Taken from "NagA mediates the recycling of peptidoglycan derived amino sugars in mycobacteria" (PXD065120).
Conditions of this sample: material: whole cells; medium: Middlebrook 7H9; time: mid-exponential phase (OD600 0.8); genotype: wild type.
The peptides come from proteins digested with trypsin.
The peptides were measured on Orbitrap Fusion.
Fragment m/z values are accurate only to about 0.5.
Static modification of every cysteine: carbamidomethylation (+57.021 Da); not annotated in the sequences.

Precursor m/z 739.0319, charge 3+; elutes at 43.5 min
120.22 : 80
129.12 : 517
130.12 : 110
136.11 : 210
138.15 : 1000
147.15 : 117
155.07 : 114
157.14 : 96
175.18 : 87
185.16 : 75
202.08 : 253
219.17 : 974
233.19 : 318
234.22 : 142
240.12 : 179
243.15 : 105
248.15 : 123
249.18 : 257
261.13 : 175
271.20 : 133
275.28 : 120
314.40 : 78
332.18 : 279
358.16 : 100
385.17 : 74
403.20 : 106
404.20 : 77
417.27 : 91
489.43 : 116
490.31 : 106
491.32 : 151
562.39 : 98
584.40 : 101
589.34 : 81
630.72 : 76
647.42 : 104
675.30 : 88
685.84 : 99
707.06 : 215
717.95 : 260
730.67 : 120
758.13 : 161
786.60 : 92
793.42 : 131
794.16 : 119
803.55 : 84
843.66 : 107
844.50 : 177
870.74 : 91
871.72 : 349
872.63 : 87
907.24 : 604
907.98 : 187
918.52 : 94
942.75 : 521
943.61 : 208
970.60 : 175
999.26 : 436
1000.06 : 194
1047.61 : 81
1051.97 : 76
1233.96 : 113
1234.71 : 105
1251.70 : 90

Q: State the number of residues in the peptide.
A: Length: 21 residues.

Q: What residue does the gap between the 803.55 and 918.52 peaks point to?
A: The two peaks differ by 114.97; this matches aspartate (D), residue mass 115.03.

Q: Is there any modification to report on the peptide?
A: Reportable modification: yes; oxidation on M2.

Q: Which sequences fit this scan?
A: AM[+15.9949]IAAGVAGSHWEDQLASEKK, probability 0.99

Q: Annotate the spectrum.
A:
  129.12 y1-H2O
  138.15 y2^2+
  147.15 y1
  219.17 b2
  275.28 y2
  314.40 b3-H2O
  332.18 b3
  385.17 b4-H2O
  403.20 b4
  491.32 y4
  562.39 y5
  675.30 y6
  685.84 y11^2+
  707.06 b14^2+
  758.13 y13^2+
  793.42 y14^2+
  803.55 y7
  871.72 y16^2+
  907.24 y17^2+
  918.52 y8
  942.75 y18^2+
  999.26 y19^2+
  1047.61 y9

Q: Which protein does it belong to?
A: Isocitrate lyase (icl, I7G4E1), residues 170 to 190.

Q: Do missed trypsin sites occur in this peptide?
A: It contains 1, located after K20.